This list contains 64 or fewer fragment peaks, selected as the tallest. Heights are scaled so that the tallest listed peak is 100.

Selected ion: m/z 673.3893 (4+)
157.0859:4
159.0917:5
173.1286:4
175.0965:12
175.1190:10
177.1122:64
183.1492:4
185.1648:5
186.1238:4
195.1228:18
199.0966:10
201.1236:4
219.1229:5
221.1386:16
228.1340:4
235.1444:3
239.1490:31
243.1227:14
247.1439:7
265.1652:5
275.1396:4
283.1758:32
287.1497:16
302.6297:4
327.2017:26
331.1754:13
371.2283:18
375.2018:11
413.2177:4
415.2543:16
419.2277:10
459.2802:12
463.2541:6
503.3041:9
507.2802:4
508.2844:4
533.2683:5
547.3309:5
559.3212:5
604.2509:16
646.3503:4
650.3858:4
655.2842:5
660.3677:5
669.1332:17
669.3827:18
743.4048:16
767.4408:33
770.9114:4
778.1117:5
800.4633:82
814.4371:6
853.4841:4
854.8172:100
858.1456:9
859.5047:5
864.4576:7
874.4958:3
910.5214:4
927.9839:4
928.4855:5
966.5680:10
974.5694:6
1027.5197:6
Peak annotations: 854.8172 is y22^3; 800.4633 is y21^3; 767.4408 is y20^3; 669.3827 is parent-NH3^4+i; 669.1332 is parent-NH3^4; 743.4048 is y6; 175.1190 is y1; 814.4371 is y7; 974.5694 is b17^2; 533.2683 is y4; 646.3503 is y5; 275.1396 is b2-NH3
ID: KYVSSPLRLSTRVLYIAPITQER
Conf.: probable, 90%
Mods: none
Precursor error: +0.1 ppm
Explained intensity: 37%
Cleavages seen: 8 of 22
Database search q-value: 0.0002
Precursor neutral mass: 2689.528 Da

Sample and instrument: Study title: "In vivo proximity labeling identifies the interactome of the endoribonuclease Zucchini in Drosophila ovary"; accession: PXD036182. The biological source of the sample is Drosophila melanogaster. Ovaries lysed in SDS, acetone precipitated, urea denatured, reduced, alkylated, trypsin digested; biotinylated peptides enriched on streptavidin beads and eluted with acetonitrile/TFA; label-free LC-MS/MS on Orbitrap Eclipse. The sample: material: ovary; genotype: transgenic Zucchini-TurboID; treatment: bait: Zucchini-TurboID; extract: streptavidin-enriched biotinylated peptides. For digestion, trypsin was used. MS instrument: Orbitrap Eclipse | fragmentation: HCD.